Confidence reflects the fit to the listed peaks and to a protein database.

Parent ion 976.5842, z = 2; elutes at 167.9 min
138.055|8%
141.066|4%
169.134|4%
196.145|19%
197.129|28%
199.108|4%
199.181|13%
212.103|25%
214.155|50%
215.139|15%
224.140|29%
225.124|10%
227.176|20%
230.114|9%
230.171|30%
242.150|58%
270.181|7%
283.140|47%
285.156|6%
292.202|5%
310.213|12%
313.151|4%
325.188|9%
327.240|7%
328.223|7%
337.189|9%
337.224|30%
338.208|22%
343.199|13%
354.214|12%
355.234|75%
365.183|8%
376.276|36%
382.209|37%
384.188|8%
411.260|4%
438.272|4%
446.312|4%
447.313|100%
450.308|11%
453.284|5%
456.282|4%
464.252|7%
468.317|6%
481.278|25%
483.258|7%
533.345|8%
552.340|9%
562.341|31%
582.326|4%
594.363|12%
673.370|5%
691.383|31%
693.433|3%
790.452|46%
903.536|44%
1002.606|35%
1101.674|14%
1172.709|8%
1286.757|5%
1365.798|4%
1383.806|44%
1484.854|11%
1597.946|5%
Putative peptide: QLLLTPNAVVIVEDAK[TMT6plex] 99%
Mass error: -0.9 ppm
Intensity explained: 87%
Bonds covered: 14 of 15
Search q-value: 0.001
Protein match: Unconventional myosin-Ic (MYO1C, O00159)
Precursor neutral mass: 1951.154 Da
Annotated peaks:
138.055|8% "unassigned"
141.066|4% "unassigned"
169.134|4% "unassigned"
196.145|19% "unassigned"
197.129|28% "LT-H2O internal"
199.108|4% "TP internal"
199.181|13% "LL-CO internal"
212.103|25% "PN internal"
214.155|50% "a2"
215.139|15% "LT internal"
224.140|29% "b2-H2O"
225.124|10% "b2-NH3"
227.176|20% "LL internal"
230.114|9% "unassigned"
230.171|30% "tag ion"
242.150|58% "b2"
270.181|7% "AVV internal"
283.140|47% "PNA internal"
285.156|6% "NAV internal"
292.202|5% "unassigned"
310.213|12% "LLT-H2O internal"
313.151|4% "TPN internal"
325.188|9% "unassigned"
327.240|7% "a3"
328.223|7% "LLT internal"
337.189|9% "unassigned"
337.224|30% "b3-H2O"
338.208|22% "b3-NH3"
343.199|13% "unassigned"
354.214|12% "unassigned"
355.234|75% "b3"
365.183|8% "unassigned"
376.276|36% "y1"
382.209|37% "PNAV internal"
384.188|8% "TPNA internal"
411.260|4% "unassigned"
438.272|4% "unassigned"
446.312|4% "unassigned"
447.313|100% "y2"
450.308|11% "b4-H2O"
453.284|5% "unassigned"
456.282|4% "unassigned"
464.252|7% "unassigned"
468.317|6% "b4"
481.278|25% "PNAVV internal"
483.258|7% "unassigned"
533.345|8% "unassigned"
552.340|9% "b5-NH3"
562.341|31% "y3"
582.326|4% "unassigned"
594.363|12% "PNAVVI internal"
673.370|5% "y4-H2O"
691.383|31% "y4"
693.433|3% "unassigned"
790.452|46% "y5"
903.536|44% "y6"
1002.606|35% "y7"
1101.674|14% "y8"
1172.709|8% "y9"
1286.757|5% "y10"
1365.798|4% "y11-H2O"
1383.806|44% "y11"
1484.854|11% "y12"
1597.946|5% "y13"

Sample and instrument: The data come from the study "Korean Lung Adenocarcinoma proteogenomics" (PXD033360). The sample originates from Homo sapiens. Sample details: material: lung tissue; clinical group: never-smoker lung adenocarcinoma without EGFR or ALK alteration; extract: tryptic peptides, high-pH reversed-phase fraction, global proteome; fraction: 13. Proteins were digested with trypsin. Acquisition: HCD on Q Exactive.